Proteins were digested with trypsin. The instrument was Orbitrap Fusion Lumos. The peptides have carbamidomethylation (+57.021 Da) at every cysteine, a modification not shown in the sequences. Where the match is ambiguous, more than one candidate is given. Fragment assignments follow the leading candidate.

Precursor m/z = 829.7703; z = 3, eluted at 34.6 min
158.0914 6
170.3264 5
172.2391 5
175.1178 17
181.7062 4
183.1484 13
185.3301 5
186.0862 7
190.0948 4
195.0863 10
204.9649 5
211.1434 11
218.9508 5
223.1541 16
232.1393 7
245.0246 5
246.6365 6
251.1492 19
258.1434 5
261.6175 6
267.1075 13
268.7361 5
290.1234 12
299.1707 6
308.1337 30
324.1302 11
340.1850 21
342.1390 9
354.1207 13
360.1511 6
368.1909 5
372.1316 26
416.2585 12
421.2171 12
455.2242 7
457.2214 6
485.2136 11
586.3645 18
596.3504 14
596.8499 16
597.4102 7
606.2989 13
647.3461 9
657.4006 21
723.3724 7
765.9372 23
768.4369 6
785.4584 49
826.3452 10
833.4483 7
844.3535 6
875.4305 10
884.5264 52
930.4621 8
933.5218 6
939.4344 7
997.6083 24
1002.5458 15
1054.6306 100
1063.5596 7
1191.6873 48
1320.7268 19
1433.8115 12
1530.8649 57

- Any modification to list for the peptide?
  Yes, the peptide is modified: oxidation on M2.

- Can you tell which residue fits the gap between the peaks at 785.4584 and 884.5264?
  The gap equals 99.0680 and corresponds to valine (V), which has a residue mass of 99.0684.

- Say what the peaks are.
  - 175.12: y1 +R
- 232.14: y2 +G
- 416.26: y4 +AL
- 586.36: y6 +GI
- 657.40: y7 +A
- 785.46: y8 +Q
- 884.53: y9 +V
- 997.61: y10 +L
- 1054.63: y11 +G
- 1191.69: y12 +H
- 596.35: y12^2
- 1320.73: y13 +E
- 1433.81: y14 +I
- 1530.86: y15 +P
- 765.94: y15^2
- 372.13: b3 +SM[Oxidation]H
- 485.21: b4 +L
- 844.35: b8
- 158.09: y1-NH3
- 768.44: y8-NH3
- 308.13: b3-CH4SO
- 354.12: b3-H2O
- 421.22: b4-CH4SO
- 606.30: b6-CH4SO
- 826.35: b8-H2O
- 939.43: b9-H2O
- 457.22: a4
- 183.15: int IP-CO
- 186.09: int NA
- 195.09: int HG
- 211.14: int IP
- 223.15: int HL-CO
- 251.15: int HL
- 267.11: int EH
- 299.17: int LNA
- 324.13: int EHG
- 340.19: int PIE
- 360.15: int NASS
- 647.35: int PIEHGL
- 596.85: y12^2+i

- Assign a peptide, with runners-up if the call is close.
  1. SM[Oxidation]HLNASSIPIEHGLVQAGIALGR - confident, 99%